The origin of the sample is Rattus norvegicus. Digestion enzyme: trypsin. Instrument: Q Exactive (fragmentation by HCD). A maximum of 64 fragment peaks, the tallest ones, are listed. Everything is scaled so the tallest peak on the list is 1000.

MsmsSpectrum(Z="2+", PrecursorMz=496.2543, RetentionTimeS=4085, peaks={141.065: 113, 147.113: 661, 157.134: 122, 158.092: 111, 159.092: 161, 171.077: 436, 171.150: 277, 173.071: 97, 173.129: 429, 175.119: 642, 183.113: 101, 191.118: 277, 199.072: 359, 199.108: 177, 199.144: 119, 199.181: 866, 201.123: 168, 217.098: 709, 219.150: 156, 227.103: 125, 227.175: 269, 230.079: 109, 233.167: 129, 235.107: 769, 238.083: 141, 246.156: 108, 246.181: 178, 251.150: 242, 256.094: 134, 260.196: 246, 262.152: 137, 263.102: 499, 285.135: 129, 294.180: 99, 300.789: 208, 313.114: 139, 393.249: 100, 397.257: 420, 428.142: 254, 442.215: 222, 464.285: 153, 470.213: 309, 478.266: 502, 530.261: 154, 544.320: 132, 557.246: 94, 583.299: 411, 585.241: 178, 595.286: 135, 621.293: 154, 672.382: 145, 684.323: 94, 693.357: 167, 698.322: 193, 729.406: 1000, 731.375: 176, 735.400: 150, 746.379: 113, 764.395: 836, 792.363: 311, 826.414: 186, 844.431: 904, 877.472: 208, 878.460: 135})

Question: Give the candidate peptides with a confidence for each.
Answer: FDGGAFHLK 0.99

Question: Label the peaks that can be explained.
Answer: y1 at 147.113 | int(DGG) at 230.079 | a2 at 235.107 | y2 at 260.196 | b2 at 263.102 | y3 at 397.257 | y4 at 544.320 | y6 at 672.382 | y7 at 729.406 | y8-H2O at 826.414 | y8 at 844.431